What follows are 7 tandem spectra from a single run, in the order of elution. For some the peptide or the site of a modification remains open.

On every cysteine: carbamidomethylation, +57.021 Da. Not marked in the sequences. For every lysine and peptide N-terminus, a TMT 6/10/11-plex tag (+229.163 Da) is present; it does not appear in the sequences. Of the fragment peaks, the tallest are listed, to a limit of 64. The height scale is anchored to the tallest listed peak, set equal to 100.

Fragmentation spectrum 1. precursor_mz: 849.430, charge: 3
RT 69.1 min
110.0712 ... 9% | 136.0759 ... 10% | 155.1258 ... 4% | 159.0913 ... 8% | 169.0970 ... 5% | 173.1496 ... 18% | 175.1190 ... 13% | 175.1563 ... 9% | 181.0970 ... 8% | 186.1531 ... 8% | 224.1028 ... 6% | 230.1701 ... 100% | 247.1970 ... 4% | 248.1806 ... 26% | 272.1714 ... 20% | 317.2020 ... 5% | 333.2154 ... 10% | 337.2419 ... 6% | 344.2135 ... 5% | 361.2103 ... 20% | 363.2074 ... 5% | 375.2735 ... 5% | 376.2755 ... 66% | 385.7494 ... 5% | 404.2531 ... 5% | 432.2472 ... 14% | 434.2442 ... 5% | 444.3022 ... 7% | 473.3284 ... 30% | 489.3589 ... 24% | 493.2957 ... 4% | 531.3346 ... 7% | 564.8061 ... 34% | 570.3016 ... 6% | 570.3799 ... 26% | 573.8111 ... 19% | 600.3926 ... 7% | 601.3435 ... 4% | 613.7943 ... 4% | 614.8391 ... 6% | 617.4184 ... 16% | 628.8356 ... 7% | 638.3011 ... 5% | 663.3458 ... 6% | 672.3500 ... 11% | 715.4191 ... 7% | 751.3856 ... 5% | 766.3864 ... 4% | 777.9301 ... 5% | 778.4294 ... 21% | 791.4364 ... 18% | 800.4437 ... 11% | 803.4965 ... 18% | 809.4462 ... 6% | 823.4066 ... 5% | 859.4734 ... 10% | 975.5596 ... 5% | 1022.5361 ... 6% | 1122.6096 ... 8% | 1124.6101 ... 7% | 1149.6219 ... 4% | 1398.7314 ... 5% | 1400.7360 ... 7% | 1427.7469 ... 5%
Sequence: NKS[Phospho]NEDQSMGNWQIK - confident
Fragment ions:
110.0712 ... 9% [?] | 136.0759 ... 10% [?] | 155.1258 ... 4% [?] | 159.0913 ... 8% [imm. W] | 169.0970 ... 5% [?] | 173.1496 ... 18% [?] | 175.1190 ... 13% [?] | 175.1563 ... 9% [?] | 181.0970 ... 8% [?] | 186.1531 ... 8% [?] | 224.1028 ... 6% [?] | 230.1701 ... 100% [whole tag] | 247.1970 ... 4% [?] | 248.1806 ... 26% [?] | 272.1714 ... 20% [?] | 317.2020 ... 5% [?] | 333.2154 ... 10% [?] | 337.2419 ... 6% [?] | 344.2135 ... 5% [b1] | 361.2103 ... 20% [?] | 363.2074 ... 5% [?] | 375.2735 ... 5% [?] | 376.2755 ... 66% [y1] | 385.7494 ... 5% [b3-H3PO4 2+] | 404.2531 ... 5% [?] | 432.2472 ... 14% [?] | 434.2442 ... 5% [?] | 444.3022 ... 7% [?] | 473.3284 ... 30% [?] | 489.3589 ... 24% [y2] | 493.2957 ... 4% [?] | 531.3346 ... 7% [?] | 564.8061 ... 34% [b6-H3PO4 2+] | 570.3016 ... 6% [?] | 570.3799 ... 26% [?] | 573.8111 ... 19% [?] | 600.3926 ... 7% [y3-NH3] | 601.3435 ... 4% [?] | 613.7943 ... 4% [b6 2+] | 614.8391 ... 6% [?] | 617.4184 ... 16% [y3] | 628.8356 ... 7% [b7-H3PO4 2+] | 638.3011 ... 5% [?] | 663.3458 ... 6% [?] | 672.3500 ... 11% [b8-H3PO4 2+] | 715.4191 ... 7% [?] | 751.3856 ... 5% [?] | 766.3864 ... 4% [b10-H3PO4 2+] | 777.9301 ... 5% [?] | 778.4294 ... 21% [?] | 791.4364 ... 18% [?] | 800.4437 ... 11% [?] | 803.4965 ... 18% [y4] | 809.4462 ... 6% [?] | 823.4066 ... 5% [b11-H3PO4 2+] | 859.4734 ... 10% [?] | 975.5596 ... 5% [?] | 1022.5361 ... 6% [?] | 1122.6096 ... 8% [?] | 1124.6101 ... 7% [?] | 1149.6219 ... 4% [?] | 1398.7314 ... 5% [?] | 1400.7360 ... 7% [?] | 1427.7469 ... 5% [?]

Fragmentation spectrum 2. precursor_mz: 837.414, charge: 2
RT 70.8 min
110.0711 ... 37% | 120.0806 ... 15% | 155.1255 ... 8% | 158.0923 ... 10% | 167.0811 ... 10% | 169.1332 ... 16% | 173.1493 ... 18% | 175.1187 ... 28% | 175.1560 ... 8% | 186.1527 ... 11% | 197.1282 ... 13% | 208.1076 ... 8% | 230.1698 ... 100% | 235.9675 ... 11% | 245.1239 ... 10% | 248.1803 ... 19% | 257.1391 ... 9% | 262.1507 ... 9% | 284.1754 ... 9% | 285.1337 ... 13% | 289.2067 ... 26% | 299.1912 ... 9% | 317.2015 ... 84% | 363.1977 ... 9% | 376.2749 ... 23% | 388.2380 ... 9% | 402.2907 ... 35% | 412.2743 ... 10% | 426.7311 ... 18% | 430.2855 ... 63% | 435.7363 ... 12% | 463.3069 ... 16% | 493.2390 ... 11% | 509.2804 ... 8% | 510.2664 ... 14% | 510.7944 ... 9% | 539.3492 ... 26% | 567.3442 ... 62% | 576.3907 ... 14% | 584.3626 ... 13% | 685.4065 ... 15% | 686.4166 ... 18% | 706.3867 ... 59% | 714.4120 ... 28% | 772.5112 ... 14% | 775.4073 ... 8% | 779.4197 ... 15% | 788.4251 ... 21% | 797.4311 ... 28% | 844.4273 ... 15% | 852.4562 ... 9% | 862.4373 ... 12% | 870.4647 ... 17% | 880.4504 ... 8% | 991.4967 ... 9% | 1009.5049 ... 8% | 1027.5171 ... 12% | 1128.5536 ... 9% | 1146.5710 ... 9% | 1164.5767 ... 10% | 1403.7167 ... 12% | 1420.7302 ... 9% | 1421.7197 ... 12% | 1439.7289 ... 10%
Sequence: SIHFSS[Phospho]PVFTSR - confident
Fragment ions:
110.0711 ... 37% [imm. H] | 120.0806 ... 15% [imm. F] | 155.1255 ... 8% [?] | 158.0923 ... 10% [y1-NH3] | 167.0811 ... 10% [?] | 169.1332 ... 16% [int. PV-CO] | 173.1493 ... 18% [?] | 175.1187 ... 28% [y1] | 175.1560 ... 8% [?] | 186.1527 ... 11% [?] | 197.1282 ... 13% [int. PV] | 208.1076 ... 8% [?] | 230.1698 ... 100% [whole tag] | 235.9675 ... 11% [?] | 245.1239 ... 10% [y2-NH3] | 248.1803 ... 19% [?] | 257.1391 ... 9% [int. HF-CO] | 262.1507 ... 9% [y2] | 284.1754 ... 9% [?] | 285.1337 ... 13% [int. HF] | 289.2067 ... 26% [a1] | 299.1912 ... 9% [?] | 317.2015 ... 84% [b1] | 363.1977 ... 9% [y3] | 376.2749 ... 23% [?] | 388.2380 ... 9% [?] | 402.2907 ... 35% [a2] | 412.2743 ... 10% [b2-H2O] | 426.7311 ... 18% [?] | 430.2855 ... 63% [b2] | 435.7363 ... 12% [b6-H3PO4 2+] | 463.3069 ... 16% [?] | 493.2390 ... 11% [y4-NH3] | 509.2804 ... 8% [?] | 510.2664 ... 14% [y4] | 510.7944 ... 9% [?] | 539.3492 ... 26% [a3] | 567.3442 ... 62% [b3] | 576.3907 ... 14% [?] | 584.3626 ... 13% [?] | 685.4065 ... 15% [?] | 686.4166 ... 18% [a4] | 706.3867 ... 59% [y6] | 714.4120 ... 28% [b4] | 772.5112 ... 14% [?] | 775.4073 ... 8% [y7-H3PO4] | 779.4197 ... 15% [?] | 788.4251 ... 21% [prec-H3PO4 2+] | 797.4311 ... 28% [?] | 844.4273 ... 15% [?] | 852.4562 ... 9% [?] | 862.4373 ... 12% [y8-H3PO4] | 870.4647 ... 17% [b6-H3PO4] | 880.4504 ... 8% [?] | 991.4967 ... 9% [?] | 1009.5049 ... 8% [y9-H3PO4] | 1027.5171 ... 12% [?] | 1128.5536 ... 9% [?] | 1146.5710 ... 9% [?] | 1164.5767 ... 10% [?] | 1403.7167 ... 12% [?] | 1420.7302 ... 9% [?] | 1421.7197 ... 12% [?] | 1439.7289 ... 10% [?]

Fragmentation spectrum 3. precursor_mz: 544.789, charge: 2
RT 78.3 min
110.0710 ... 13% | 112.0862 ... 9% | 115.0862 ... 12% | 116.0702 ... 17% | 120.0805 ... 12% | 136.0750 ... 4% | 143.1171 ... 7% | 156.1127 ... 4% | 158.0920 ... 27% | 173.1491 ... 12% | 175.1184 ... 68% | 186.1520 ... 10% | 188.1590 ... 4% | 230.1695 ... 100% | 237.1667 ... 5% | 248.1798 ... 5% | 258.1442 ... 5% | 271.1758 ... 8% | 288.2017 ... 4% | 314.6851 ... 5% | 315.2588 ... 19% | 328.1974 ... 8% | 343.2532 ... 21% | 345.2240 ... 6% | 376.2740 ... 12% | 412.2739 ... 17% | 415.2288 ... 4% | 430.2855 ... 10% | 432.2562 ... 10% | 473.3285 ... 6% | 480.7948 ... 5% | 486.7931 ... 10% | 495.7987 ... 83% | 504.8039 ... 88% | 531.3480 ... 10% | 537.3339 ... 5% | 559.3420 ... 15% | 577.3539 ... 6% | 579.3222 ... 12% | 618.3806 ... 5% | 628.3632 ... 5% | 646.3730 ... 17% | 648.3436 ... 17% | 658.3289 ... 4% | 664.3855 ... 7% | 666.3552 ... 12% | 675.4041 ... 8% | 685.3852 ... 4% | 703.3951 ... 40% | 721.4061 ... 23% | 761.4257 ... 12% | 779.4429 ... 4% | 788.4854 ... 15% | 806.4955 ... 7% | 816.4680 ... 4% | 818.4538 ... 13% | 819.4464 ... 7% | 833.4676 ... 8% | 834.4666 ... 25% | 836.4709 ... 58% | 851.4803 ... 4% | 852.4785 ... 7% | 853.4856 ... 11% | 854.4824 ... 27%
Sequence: LS[Phospho]FSGLR - confident
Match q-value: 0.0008
Fragment ions:
110.0710 ... 13% [?] | 112.0862 ... 9% [imm. R-NH3] | 115.0862 ... 12% [?] | 116.0702 ... 17% [?] | 120.0805 ... 12% [imm. F] | 136.0750 ... 4% [?] | 143.1171 ... 7% [?] | 156.1127 ... 4% [?] | 158.0920 ... 27% [y1-NH3] | 173.1491 ... 12% [?] | 175.1184 ... 68% [y1] | 186.1520 ... 10% [?] | 188.1590 ... 4% [?] | 230.1695 ... 100% [whole tag] | 237.1667 ... 5% [?] | 248.1798 ... 5% [?] | 258.1442 ... 5% [int. SGL] | 271.1758 ... 8% [y2-NH3] | 288.2017 ... 4% [y2] | 314.6851 ... 5% [?] | 315.2588 ... 19% [a1] | 328.1974 ... 8% [y3-NH3] | 343.2532 ... 21% [b1] | 345.2240 ... 6% [y3] | 376.2740 ... 12% [?] | 412.2739 ... 17% [b2-H3PO4] | 415.2288 ... 4% [y4-NH3] | 430.2855 ... 10% [?] | 432.2562 ... 10% [y4] | 473.3285 ... 6% [?] | 480.7948 ... 5% [?] | 486.7931 ... 10% [?] | 495.7987 ... 83% [prec-H3PO4 2+] | 504.8039 ... 88% [?] | 531.3480 ... 10% [?] | 537.3339 ... 5% [?] | 559.3420 ... 15% [b3-H3PO4] | 577.3539 ... 6% [?] | 579.3222 ... 12% [y5] | 618.3806 ... 5% [?] | 628.3632 ... 5% [?] | 646.3730 ... 17% [b4-H3PO4] | 648.3436 ... 17% [y6-H3PO4] | 658.3289 ... 4% [?] | 664.3855 ... 7% [?] | 666.3552 ... 12% [?] | 675.4041 ... 8% [?] | 685.3852 ... 4% [?] | 703.3951 ... 40% [b5-H3PO4] | 721.4061 ... 23% [?] | 761.4257 ... 12% [?] | 779.4429 ... 4% [?] | 788.4854 ... 15% [?] | 806.4955 ... 7% [?] | 816.4680 ... 4% [?] | 818.4538 ... 13% [?] | 819.4464 ... 7% [?] | 833.4676 ... 8% [?] | 834.4666 ... 25% [?] | 836.4709 ... 58% [?] | 851.4803 ... 4% [?] | 852.4785 ... 7% [?] | 853.4856 ... 11% [?] | 854.4824 ... 27% [?]

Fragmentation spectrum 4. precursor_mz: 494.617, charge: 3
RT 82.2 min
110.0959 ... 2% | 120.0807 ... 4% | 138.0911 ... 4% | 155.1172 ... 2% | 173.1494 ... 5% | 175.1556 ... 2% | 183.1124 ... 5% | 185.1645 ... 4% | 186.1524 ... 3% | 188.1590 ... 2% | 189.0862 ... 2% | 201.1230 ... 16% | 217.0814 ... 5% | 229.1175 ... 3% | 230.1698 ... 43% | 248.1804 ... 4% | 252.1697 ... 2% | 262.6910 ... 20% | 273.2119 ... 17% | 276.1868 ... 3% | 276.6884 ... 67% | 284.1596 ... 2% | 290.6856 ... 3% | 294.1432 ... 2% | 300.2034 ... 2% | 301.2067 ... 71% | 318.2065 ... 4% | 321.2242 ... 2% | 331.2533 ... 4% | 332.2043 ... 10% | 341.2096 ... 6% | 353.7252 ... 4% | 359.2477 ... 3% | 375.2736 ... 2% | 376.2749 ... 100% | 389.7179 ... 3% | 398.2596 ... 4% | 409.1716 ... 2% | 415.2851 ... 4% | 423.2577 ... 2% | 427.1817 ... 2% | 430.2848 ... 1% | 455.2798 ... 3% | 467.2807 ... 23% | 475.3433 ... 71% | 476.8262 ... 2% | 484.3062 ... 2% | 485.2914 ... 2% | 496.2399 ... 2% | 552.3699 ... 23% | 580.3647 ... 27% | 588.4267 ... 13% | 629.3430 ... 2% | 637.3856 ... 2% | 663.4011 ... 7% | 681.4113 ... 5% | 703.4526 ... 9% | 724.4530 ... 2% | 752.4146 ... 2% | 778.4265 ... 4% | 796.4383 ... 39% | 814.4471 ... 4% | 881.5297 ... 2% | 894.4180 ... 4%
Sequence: APS[Phospho]LTDLVK - fairly confident; alternatively APSLT[Phospho]DLVK - doubtful
Fragment ions, assuming the first:
110.0959 ... 2% [?] | 120.0807 ... 4% [?] | 138.0911 ... 4% [?] | 155.1172 ... 2% [?] | 173.1494 ... 5% [?] | 175.1556 ... 2% [?] | 183.1124 ... 5% [?] | 185.1645 ... 4% [?] | 186.1524 ... 3% [?] | 188.1590 ... 2% [?] | 189.0862 ... 2% [int. TD-CO] | 201.1230 ... 16% [int. DL-CO] | 217.0814 ... 5% [int. TD] | 229.1175 ... 3% [int. DL] | 230.1698 ... 43% [whole tag] | 248.1804 ... 4% [?] | 252.1697 ... 2% [?] | 262.6910 ... 20% [?] | 273.2119 ... 17% [a1] | 276.1868 ... 3% [?] | 276.6884 ... 67% [?] | 284.1596 ... 2% [?] | 290.6856 ... 3% [?] | 294.1432 ... 2% [?] | 300.2034 ... 2% [?] | 301.2067 ... 71% [b1] | 318.2065 ... 4% [?] | 321.2242 ... 2% [?] | 331.2533 ... 4% [?] | 332.2043 ... 10% [?] | 341.2096 ... 6% [?] | 353.7252 ... 4% [?] | 359.2477 ... 3% [y1-NH3] | 375.2736 ... 2% [?] | 376.2749 ... 100% [y1] | 389.7179 ... 3% [?] | 398.2596 ... 4% [b2] | 409.1716 ... 2% [?] | 415.2851 ... 4% [?] | 423.2577 ... 2% [?] | 427.1817 ... 2% [?] | 430.2848 ... 1% [?] | 455.2798 ... 3% [?] | 467.2807 ... 23% [b3-H3PO4] | 475.3433 ... 71% [y2] | 476.8262 ... 2% [?] | 484.3062 ... 2% [?] | 485.2914 ... 2% [?] | 496.2399 ... 2% [?] | 552.3699 ... 23% [?] | 580.3647 ... 27% [b4-H3PO4] | 588.4267 ... 13% [y3] | 629.3430 ... 2% [?] | 637.3856 ... 2% [?] | 663.4011 ... 7% [?] | 681.4113 ... 5% [b5-H3PO4] | 703.4526 ... 9% [y4] | 724.4530 ... 2% [?] | 752.4146 ... 2% [?] | 778.4265 ... 4% [?] | 796.4383 ... 39% [b6-H3PO4] | 814.4471 ... 4% [?] | 881.5297 ... 2% [?] | 894.4180 ... 4% [b6]

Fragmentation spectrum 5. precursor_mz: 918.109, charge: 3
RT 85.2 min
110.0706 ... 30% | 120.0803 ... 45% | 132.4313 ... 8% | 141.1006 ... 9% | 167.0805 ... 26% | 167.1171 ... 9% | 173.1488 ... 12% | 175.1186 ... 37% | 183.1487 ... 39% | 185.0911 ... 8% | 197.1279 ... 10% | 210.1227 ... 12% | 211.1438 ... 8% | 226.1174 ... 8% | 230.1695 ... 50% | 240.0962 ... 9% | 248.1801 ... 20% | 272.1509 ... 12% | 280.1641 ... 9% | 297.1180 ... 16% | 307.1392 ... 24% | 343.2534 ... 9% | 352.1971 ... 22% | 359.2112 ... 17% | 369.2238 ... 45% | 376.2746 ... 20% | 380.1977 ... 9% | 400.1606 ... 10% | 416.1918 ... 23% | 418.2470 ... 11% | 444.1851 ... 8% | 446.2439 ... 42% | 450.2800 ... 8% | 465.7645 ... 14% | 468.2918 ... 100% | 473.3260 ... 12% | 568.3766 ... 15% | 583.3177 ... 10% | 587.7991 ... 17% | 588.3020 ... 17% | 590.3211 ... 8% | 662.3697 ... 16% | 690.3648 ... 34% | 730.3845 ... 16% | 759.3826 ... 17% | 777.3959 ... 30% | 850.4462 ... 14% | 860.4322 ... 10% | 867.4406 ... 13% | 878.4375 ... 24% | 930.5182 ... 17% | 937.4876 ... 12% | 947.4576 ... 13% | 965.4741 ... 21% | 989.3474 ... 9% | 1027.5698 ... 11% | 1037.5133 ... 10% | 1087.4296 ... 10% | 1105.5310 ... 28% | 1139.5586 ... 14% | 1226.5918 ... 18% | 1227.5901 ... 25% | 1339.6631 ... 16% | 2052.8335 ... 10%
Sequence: ESPFSTSAS[Phospho]PLLSGSQHFDVPPR - confident
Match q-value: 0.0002
Fragment ions:
110.0706 ... 30% [imm. H] | 120.0803 ... 45% [imm. F] | 132.4313 ... 8% [?] | 141.1006 ... 9% [?] | 167.0805 ... 26% [int. SP-H2O] | 167.1171 ... 9% [?] | 173.1488 ... 12% [?] | 175.1186 ... 37% [y1] | 183.1487 ... 39% [int. PL-CO] | 185.0911 ... 8% [int. SP] | 197.1279 ... 10% [int. VP] | 210.1227 ... 12% [?] | 211.1438 ... 8% [int. PL] | 226.1174 ... 8% [?] | 230.1695 ... 50% [whole tag] | 240.0962 ... 9% [?] | 248.1801 ... 20% [?] | 272.1509 ... 12% [?] | 280.1641 ... 9% [?] | 297.1180 ... 16% [?] | 307.1392 ... 24% [?] | 343.2534 ... 9% [?] | 352.1971 ... 22% [y3-NH3] | 359.2112 ... 17% [b1] | 369.2238 ... 45% [y3] | 376.2746 ... 20% [?] | 380.1977 ... 9% [?] | 400.1606 ... 10% [int. HFD] | 416.1918 ... 23% [?] | 418.2470 ... 11% [a2] | 444.1851 ... 8% [?] | 446.2439 ... 42% [b2] | 450.2800 ... 8% [y4-H2O] | 465.7645 ... 14% [?] | 468.2918 ... 100% [y4] | 473.3260 ... 12% [?] | 568.3766 ... 15% [?] | 583.3177 ... 10% [y5] | 587.7991 ... 17% [?] | 588.3020 ... 17% [?] | 590.3211 ... 8% [?] | 662.3697 ... 16% [a4] | 690.3648 ... 34% [b4] | 730.3845 ... 16% [y6] | 759.3826 ... 17% [b5-H2O] | 777.3959 ... 30% [b5] | 850.4462 ... 14% [a6] | 860.4322 ... 10% [b6-H2O] | 867.4406 ... 13% [y7] | 878.4375 ... 24% [b6] | 930.5182 ... 17% [?] | 937.4876 ... 12% [?] | 947.4576 ... 13% [b7-H2O] | 965.4741 ... 21% [b7] | 989.3474 ... 9% [?] | 1027.5698 ... 11% [?] | 1037.5133 ... 10% [?] | 1087.4296 ... 10% [?] | 1105.5310 ... 28% [?] | 1139.5586 ... 14% [y10] | 1226.5918 ... 18% [y11] | 1227.5901 ... 25% [y11 13C] | 1339.6631 ... 16% [y12] | 2052.8335 ... 10% [?]

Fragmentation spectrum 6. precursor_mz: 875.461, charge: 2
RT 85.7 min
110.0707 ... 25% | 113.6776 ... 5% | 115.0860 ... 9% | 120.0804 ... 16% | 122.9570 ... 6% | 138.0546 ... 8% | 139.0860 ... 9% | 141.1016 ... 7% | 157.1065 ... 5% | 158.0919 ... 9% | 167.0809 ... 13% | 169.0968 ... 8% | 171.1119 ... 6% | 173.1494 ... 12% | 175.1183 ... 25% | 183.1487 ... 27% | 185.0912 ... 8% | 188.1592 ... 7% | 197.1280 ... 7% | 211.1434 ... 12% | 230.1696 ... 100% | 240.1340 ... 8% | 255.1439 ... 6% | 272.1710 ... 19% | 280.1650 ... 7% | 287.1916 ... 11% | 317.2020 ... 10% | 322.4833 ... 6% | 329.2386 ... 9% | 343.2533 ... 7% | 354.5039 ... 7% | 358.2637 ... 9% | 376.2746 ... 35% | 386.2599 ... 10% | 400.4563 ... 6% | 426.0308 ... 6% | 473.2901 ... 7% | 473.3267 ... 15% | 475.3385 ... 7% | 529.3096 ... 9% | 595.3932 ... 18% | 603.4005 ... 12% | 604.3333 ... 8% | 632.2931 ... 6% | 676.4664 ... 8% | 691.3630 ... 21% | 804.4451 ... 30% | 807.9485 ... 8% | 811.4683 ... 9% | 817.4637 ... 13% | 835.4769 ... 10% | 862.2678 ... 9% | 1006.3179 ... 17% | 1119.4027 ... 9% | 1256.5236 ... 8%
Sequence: GVSMSLPSS[Phospho]PLLPR - leaning; alternatively GVSMSLPS[Phospho]SPLLPR - doubtful
Fragment ions, assuming the first:
110.0707 ... 25% [?] | 113.6776 ... 5% [?] | 115.0860 ... 9% [?] | 120.0804 ... 16% [?] | 122.9570 ... 6% [?] | 138.0546 ... 8% [?] | 139.0860 ... 9% [?] | 141.1016 ... 7% [?] | 157.1065 ... 5% [y1-H2O] | 158.0919 ... 9% [y1-NH3] | 167.0809 ... 13% [?] | 169.0968 ... 8% [?] | 171.1119 ... 6% [?] | 173.1494 ... 12% [?] | 175.1183 ... 25% [y1] | 183.1487 ... 27% [?] | 185.0912 ... 8% [?] | 188.1592 ... 7% [?] | 197.1280 ... 7% [?] | 211.1434 ... 12% [?] | 230.1696 ... 100% [whole tag] | 240.1340 ... 8% [?] | 255.1439 ... 6% [y2-NH3] | 272.1710 ... 19% [y2] | 280.1650 ... 7% [?] | 287.1916 ... 11% [b1] | 317.2020 ... 10% [?] | 322.4833 ... 6% [?] | 329.2386 ... 9% [?] | 343.2533 ... 7% [?] | 354.5039 ... 7% [?] | 358.2637 ... 9% [a2] | 376.2746 ... 35% [?] | 386.2599 ... 10% [b2] | 400.4563 ... 6% [?] | 426.0308 ... 6% [?] | 473.2901 ... 7% [b3] | 473.3267 ... 15% [?] | 475.3385 ... 7% [?] | 529.3096 ... 9% [?] | 595.3932 ... 18% [y5] | 603.4005 ... 12% [?] | 604.3333 ... 8% [b4] | 632.2931 ... 6% [?] | 676.4664 ... 8% [?] | 691.3630 ... 21% [b5] | 804.4451 ... 30% [b6] | 807.9485 ... 8% [?] | 811.4683 ... 9% [?] | 817.4637 ... 13% [?] | 835.4769 ... 10% [?] | 862.2678 ... 9% [?] | 1006.3179 ... 17% [?] | 1119.4027 ... 9% [?] | 1256.5236 ... 8% [?]

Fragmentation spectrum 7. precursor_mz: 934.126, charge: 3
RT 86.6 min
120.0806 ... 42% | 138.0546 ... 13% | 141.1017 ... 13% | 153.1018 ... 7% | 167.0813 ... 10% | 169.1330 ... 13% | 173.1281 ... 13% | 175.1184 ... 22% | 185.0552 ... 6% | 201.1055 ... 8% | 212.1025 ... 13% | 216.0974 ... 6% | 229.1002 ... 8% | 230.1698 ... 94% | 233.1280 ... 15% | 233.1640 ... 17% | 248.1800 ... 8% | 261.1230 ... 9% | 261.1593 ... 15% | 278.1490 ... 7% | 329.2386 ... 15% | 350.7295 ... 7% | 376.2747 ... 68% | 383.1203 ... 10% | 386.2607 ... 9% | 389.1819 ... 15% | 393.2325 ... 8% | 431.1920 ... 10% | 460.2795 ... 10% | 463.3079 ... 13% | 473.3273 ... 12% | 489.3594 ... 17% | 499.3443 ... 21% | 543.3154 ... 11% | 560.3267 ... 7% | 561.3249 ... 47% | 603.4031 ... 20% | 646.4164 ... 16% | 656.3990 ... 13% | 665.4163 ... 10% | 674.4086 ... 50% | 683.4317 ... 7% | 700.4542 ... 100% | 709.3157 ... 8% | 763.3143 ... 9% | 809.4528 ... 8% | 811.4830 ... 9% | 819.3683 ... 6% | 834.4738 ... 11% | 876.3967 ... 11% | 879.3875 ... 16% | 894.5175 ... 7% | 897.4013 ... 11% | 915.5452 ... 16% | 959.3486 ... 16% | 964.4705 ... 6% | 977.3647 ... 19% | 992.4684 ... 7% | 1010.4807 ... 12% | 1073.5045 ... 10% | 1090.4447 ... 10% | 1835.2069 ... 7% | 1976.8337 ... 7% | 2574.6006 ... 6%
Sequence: YSS[Phospho]CSTIFLDDSTVSQPNLK - tentative; alternatively YS[Phospho]SCSTIFLDDSTVSQPNLK - doubtful; alternatively YSSCS[Phospho]TIFLDDSTVSQPNLK - doubtful
Fragment ions, assuming the first:
120.0806 ... 42% [imm. F] | 138.0546 ... 13% [?] | 141.1017 ... 13% [?] | 153.1018 ... 7% [?] | 167.0813 ... 10% [?] | 169.1330 ... 13% [?] | 173.1281 ... 13% [?] | 175.1184 ... 22% [?] | 185.0552 ... 6% [?] | 201.1055 ... 8% [?] | 212.1025 ... 13% [?] | 216.0974 ... 6% [?] | 229.1002 ... 8% [?] | 230.1698 ... 94% [whole tag] | 233.1280 ... 15% [?] | 233.1640 ... 17% [?] | 248.1800 ... 8% [?] | 261.1230 ... 9% [?] | 261.1593 ... 15% [?] | 278.1490 ... 7% [?] | 329.2386 ... 15% [?] | 350.7295 ... 7% [y4 2+] | 376.2747 ... 68% [y1] | 383.1203 ... 10% [?] | 386.2607 ... 9% [?] | 389.1819 ... 15% [?] | 393.2325 ... 8% [b1] | 431.1920 ... 10% [?] | 460.2795 ... 10% [?] | 463.3079 ... 13% [?] | 473.3273 ... 12% [?] | 489.3594 ... 17% [y2] | 499.3443 ... 21% [?] | 543.3154 ... 11% [?] | 560.3267 ... 7% [?] | 561.3249 ... 47% [?] | 603.4031 ... 20% [y3] | 646.4164 ... 16% [?] | 656.3990 ... 13% [?] | 665.4163 ... 10% [?] | 674.4086 ... 50% [?] | 683.4317 ... 7% [y4-NH3] | 700.4542 ... 100% [y4] | 709.3157 ... 8% [b4-H3PO4] | 763.3143 ... 9% [?] | 809.4528 ... 8% [?] | 811.4830 ... 9% [y5-NH3] | 819.3683 ... 6% [?] | 834.4738 ... 11% [?] | 876.3967 ... 11% [?] | 879.3875 ... 16% [?] | 894.5175 ... 7% [?] | 897.4013 ... 11% [b6-H3PO4] | 915.5452 ... 16% [y6] | 959.3486 ... 16% [?] | 964.4705 ... 6% [?] | 977.3647 ... 19% [b6-H2O] | 992.4684 ... 7% [?] | 1010.4807 ... 12% [b7-H3PO4] | 1073.5045 ... 10% [?] | 1090.4447 ... 10% [b7-H2O] | 1835.2069 ... 7% [?] | 1976.8337 ... 7% [?] | 2574.6006 ... 6% [?]

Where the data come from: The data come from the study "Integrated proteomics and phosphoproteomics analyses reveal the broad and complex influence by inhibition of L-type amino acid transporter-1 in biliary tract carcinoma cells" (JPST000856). Sample source (organism): Homo sapiens. Recorded for this sample: strain: HuCCT1; material: biliary tract cancer cells; extract: IMAC phosphopeptide enrichment. Digestion was done with trypsin. The instrument in this experiment was Q Exactive.